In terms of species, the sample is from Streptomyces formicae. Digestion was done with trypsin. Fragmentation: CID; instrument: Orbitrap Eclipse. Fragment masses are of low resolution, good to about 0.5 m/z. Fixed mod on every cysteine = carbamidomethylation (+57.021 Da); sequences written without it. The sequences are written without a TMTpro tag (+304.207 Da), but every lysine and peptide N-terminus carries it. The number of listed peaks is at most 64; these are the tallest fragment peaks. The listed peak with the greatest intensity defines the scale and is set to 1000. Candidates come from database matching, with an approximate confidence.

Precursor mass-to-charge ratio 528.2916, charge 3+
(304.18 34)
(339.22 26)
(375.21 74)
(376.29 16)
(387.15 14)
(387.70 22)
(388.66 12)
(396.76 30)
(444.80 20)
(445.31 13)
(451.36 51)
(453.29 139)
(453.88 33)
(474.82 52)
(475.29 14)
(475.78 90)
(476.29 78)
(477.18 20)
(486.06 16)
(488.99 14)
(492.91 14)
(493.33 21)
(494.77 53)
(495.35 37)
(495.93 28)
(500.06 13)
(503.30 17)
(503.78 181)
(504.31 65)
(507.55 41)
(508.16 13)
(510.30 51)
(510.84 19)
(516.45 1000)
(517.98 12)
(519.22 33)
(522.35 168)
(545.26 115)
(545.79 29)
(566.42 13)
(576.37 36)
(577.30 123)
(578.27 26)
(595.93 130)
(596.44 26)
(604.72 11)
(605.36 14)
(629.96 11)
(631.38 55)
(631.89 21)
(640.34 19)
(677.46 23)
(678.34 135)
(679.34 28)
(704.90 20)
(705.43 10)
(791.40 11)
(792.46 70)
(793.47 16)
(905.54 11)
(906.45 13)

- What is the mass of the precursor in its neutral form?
  1581.853 Da, which is the difference m/z − 1.00728 multiplied by 3.

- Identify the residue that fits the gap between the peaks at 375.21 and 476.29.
  The gap comes to 101.08. The residue that fits is threonine (T), residue mass 101.05.

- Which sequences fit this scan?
  ASLTDLTTTAER [very high]

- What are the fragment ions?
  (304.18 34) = y2
(339.22 26) = ?
(375.21 74) = y3
(376.29 16) = ?
(387.15 14) = ?
(387.70 22) = ?
(388.66 12) = ?
(396.76 30) = ?
(444.80 20) = ?
(445.31 13) = ?
(451.36 51) = ?
(453.29 139) = b6++
(453.88 33) = ?
(474.82 52) = ?
(475.29 14) = ?
(475.78 90) = ?
(476.29 78) = y4
(477.18 20) = y4 iso1
(486.06 16) = ?
(488.99 14) = ?
(492.91 14) = ?
(493.33 21) = ?
(494.77 53) = ?
(495.35 37) = ?
(495.93 28) = ?
(500.06 13) = ?
(503.30 17) = ?
(503.78 181) = b7++
(504.31 65) = ?
(507.55 41) = ?
(508.16 13) = ?
(510.30 51) = ?
(510.84 19) = ?
(516.45 1000) = ?
(517.98 12) = ?
(519.22 33) = ?
(522.35 168) = prec-H2O+++
(545.26 115) = b8-H2O++
(545.79 29) = ?
(566.42 13) = ?
(576.37 36) = b3
(577.30 123) = y5
(578.27 26) = y5 iso1
(595.93 130) = b9-H2O++ or y11-NH3++
(596.44 26) = ?
(604.72 11) = ?
(605.36 14) = ?
(629.96 11) = ?
(631.38 55) = b10-H2O++
(631.89 21) = ?
(640.34 19) = ?
(677.46 23) = b4
(678.34 135) = y6
(679.34 28) = y6 iso1
(704.90 20) = ?
(705.43 10) = ?
(791.40 11) = ?
(792.46 70) = b5
(793.47 16) = b5 iso1
(905.54 11) = ?
(906.45 13) = ?

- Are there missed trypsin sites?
  None.

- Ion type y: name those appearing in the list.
  y2, y3, y4, y5 and y6.

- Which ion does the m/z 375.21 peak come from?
  The ion at m/z 375.21 is y3, corresponding to the last 3 residues (AER), charge 1+.

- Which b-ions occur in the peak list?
  b3, b4, b5, b6 and b7.